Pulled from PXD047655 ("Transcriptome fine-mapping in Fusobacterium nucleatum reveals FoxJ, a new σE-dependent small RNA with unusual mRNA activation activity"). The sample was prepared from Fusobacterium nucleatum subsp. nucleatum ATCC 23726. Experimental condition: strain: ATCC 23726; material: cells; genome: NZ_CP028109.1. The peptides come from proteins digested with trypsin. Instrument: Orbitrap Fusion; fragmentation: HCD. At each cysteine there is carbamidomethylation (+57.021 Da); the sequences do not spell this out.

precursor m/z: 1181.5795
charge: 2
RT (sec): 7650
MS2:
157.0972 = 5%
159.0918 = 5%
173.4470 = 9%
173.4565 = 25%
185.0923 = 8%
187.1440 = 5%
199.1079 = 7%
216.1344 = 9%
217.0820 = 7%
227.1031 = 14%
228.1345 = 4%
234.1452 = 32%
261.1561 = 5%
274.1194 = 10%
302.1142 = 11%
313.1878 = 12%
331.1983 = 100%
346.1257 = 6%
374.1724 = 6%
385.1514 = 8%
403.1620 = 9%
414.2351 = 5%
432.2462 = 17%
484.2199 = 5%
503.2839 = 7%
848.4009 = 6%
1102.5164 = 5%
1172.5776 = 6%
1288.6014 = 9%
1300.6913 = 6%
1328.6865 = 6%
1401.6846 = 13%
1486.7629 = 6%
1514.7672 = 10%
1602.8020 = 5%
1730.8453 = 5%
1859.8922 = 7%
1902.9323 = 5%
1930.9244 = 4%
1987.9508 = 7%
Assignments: 234.1452 [y2], 331.1983 [y3], 432.2462 [y4], 503.2839 [y5], 848.4009 [y8], 302.1142 [b2], 403.1620 [b3], 1102.5164 [b9], 1288.6014 [b10], 1401.6846 [b11], 1514.7672 [b12], 1730.8453 [b14], 1859.8922 [b15], 1930.9244 [b16], 216.1344 [y2-H2O], 313.1878 [y3-H2O], 414.2351 [y4-H2O], 385.1514 [b3-H2O], 484.2199 [b4-H2O], 274.1194 [a2], 1486.7629 [a12], 1902.9323 [a16], 1172.5776 [prec-H2O++], 157.0972 [internal PS-CO], 185.0923 [internal PS], 199.1079 [internal TP], 217.0820 [internal SE], 346.1257 [internal SEE], 159.0918 [immonium W]
Proposed sequence: DWTVSDLREWLLSEEATPSK (99%)
Chemical formula: C105H160N26O36
Theoretical neutral mass: 2361.1489 Da
Precursor error: -1.9 ppm
Backbone bonds with an ion: 11 of 19
Organism: Fusobacterium nucleatum
Precursor neutral mass: 2361.144 Da